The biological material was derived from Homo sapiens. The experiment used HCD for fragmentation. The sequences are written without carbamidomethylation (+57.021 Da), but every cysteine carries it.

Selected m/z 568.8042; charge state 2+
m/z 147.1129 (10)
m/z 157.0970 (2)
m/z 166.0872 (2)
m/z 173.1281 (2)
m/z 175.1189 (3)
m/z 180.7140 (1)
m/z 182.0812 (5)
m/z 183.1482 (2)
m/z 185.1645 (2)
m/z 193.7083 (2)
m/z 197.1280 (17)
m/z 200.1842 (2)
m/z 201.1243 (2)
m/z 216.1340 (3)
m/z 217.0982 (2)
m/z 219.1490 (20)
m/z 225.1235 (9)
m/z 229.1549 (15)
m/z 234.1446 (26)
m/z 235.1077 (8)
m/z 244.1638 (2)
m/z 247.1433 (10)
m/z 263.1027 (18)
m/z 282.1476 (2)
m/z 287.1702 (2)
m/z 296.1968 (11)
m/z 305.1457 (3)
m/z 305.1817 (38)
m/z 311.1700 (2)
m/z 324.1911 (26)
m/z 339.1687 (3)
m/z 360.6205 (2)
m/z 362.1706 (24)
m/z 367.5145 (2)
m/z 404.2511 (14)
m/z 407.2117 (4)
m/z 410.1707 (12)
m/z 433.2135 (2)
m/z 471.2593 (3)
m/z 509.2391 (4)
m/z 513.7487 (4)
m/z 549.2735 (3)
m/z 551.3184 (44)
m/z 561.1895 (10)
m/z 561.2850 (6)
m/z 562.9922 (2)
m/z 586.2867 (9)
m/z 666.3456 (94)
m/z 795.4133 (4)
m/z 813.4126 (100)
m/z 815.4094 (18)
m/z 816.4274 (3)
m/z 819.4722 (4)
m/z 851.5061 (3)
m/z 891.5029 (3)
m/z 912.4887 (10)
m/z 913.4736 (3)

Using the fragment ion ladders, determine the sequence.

The neutral mass of the precursor (m/z 568.8042, 2+) is 1135.594 Da.

Reading from the C-terminal end, the y series starts at water plus a proton (19.018):
y1 147.1129: +128.0951 = K
y2 234.1446: +87.0317 = S
y3 305.1817: +71.0371 = A
y4 404.2511: +99.0694 = V
y5 551.3184: +147.0673 = F
y6 666.3456: +115.0272 = D
y7 813.4126: +147.0670 = F
y8 912.4887: +99.0761 = V
Between the last y ion and the whole peptide (MH+): 224.11 = residues left unassigned

Beginning at a proton (1.007), read the b ions from the N-terminus:
b ion 225.1235: +224.1162 = residues left unassigned
b ion 324.1911: +99.0676 = V
b ion 471.2593: +147.0682 = F
b ion 586.2867: +115.0274 = D

Sequence with mass gaps: (224.1162 Da)VFDFVASK.

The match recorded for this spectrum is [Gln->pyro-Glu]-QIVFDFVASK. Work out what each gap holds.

The gap of 224.1162 is [Gln->pyro-Glu]-QI, calculated 224.116.
Its calculated mass is 1135.591 Da, and the precursor gives 1135.594.

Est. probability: 99%
Labelled peaks: 147.1129 (y1+) | 197.1280 (a2+) | 216.1340 (y2-H2O+) | 219.1490 (internal VF-CO) | 225.1235 (b2+) | 234.1446 (y2+) | 235.1077 (internal FD-CO) | 247.1433 (internal VF) | 263.1027 (internal FD) | 287.1702 (y3-H2O+) | 296.1968 (a3+) | 305.1817 (y3+) | 324.1911 (b3+) | 362.1706 (internal VFD) | 404.2511 (y4+) | 407.2117 (y7++) | 410.1707 (internal FDF) | 471.2593 (b4+) | 509.2391 (internal VFDF) | 551.3184 (y5+) | 586.2867 (b5+) | 666.3456 (y6+) | 813.4126 (y7+) | 912.4887 (y8+)